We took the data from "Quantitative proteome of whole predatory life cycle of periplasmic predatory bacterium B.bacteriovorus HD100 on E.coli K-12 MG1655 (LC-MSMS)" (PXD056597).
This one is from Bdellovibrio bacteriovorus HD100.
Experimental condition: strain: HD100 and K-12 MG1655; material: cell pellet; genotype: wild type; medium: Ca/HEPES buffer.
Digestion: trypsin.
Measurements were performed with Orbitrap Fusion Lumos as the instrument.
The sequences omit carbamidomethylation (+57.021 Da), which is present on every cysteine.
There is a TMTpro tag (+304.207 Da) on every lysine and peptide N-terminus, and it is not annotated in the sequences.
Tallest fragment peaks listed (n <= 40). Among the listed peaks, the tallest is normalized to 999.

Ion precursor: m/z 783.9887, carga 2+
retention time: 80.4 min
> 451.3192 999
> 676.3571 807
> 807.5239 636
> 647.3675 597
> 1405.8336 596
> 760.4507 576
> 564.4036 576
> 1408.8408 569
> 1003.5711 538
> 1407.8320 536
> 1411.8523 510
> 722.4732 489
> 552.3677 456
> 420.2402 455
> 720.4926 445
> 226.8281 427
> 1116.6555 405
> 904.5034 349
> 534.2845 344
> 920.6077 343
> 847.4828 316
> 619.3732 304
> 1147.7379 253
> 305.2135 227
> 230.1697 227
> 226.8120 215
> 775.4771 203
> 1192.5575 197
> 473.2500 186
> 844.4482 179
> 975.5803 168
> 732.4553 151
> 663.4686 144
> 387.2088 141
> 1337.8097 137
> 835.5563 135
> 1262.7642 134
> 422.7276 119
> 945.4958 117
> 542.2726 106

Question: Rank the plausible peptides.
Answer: DNLLSGVLK (0.99)

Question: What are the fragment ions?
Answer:
305.2135,intact tag
420.2402,b1
451.3192,y1
534.2845,b2
564.4036,y2
619.3732,a3
647.3675,b3
663.4686,y3
720.4926,y4
732.4553,a4
760.4507,b4
775.4771,precursor-17(2+)
807.5239,y5
847.4828,b5
904.5034,b6
920.6077,y6
975.5803,a7
1003.5711,b7
1116.6555,b8
1147.7379,y8
Probably co-isolated: EGGQPATCSPLLLGITK, charge 3, m/z 784.11; its peaks: y2 552.3677, b4 676.3571, y4 722.4732, y5 835.5563, b6 844.4482, b7 945.4958, b9 1192.5575, y10 1405.8336